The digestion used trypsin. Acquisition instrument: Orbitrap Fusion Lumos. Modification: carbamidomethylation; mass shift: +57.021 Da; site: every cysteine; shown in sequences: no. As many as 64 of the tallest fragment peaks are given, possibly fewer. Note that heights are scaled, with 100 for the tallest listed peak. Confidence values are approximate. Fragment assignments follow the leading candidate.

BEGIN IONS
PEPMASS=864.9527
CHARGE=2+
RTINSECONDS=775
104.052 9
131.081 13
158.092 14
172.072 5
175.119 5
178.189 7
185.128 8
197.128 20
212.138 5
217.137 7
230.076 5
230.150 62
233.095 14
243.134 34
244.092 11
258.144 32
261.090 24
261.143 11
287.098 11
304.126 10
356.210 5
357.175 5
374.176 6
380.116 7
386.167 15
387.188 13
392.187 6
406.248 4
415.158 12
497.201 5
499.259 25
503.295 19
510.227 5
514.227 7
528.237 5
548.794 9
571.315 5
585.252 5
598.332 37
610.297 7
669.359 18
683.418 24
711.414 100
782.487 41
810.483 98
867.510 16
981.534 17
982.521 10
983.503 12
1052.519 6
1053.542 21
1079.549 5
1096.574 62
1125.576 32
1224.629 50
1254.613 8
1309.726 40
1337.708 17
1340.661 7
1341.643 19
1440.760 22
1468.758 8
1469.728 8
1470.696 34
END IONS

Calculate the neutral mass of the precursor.
1727.891 Da [(m/z − 1.00728) × 2].

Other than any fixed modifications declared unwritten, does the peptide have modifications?
No.

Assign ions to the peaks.
261.143 is y2, 392.187 is y3, 499.259 is b4, 598.332 is b5, 711.414 is b6, 810.483 is b7, 867.510 is b8, 981.534 is b9, 1096.574 is b10, 548.794 is b10^2, 1224.629 is b11, 1337.708 is b12, 669.359 is b12^2, 1468.758 is b13, 243.134 is y2-H2O, 374.176 is y3-H2O, 1079.549 is b10-NH3, 683.418 is a6, 782.487 is a7, 1309.726 is a12, 1440.760 is a13, 172.072 is int GN, 230.076 is int ND, 233.095 is int ME-CO, 244.092 is int NE, 261.090 is int ME, 287.098 is int GND, 357.175 is int DQL, 386.167 is int VGND, 415.158 is int GNDQ, 104.052 is immonium M

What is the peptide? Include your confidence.
RVNEVIVGNDQLMEI
Match confidence: confident, 99%

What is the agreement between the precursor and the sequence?
Theory gives m/z 864.9511; the error is then +1.9 ppm.